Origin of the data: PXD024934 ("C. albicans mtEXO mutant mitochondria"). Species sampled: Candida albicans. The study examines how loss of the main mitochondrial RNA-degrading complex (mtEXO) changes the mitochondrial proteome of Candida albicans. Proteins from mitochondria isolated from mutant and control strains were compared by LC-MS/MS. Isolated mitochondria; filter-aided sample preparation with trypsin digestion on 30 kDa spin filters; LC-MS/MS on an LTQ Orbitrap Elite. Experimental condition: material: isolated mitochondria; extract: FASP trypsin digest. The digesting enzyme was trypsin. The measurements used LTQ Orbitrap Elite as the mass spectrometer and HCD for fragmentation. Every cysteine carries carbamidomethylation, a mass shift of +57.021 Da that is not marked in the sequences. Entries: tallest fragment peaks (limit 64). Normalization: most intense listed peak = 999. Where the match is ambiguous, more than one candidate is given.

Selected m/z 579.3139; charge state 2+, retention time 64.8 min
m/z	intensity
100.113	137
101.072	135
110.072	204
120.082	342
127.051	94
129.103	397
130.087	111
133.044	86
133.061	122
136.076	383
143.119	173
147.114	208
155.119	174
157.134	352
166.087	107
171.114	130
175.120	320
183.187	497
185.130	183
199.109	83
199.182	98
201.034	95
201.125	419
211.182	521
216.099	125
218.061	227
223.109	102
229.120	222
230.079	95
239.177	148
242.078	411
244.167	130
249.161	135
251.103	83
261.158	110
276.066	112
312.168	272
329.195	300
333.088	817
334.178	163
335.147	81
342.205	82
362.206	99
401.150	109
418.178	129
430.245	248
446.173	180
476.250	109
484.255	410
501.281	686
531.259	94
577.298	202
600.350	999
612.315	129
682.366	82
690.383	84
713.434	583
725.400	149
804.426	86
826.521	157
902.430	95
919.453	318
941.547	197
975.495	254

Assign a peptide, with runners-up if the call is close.
GCNILVATPGR (very high)

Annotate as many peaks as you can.
600.350,y6
501.281,y5
713.434,y7
484.255,y5-NH3
175.120,y1
329.195,y3
312.168,y3-NH3
430.245,y4
218.061,b2
826.521,y8
133.044,imm. C(cam)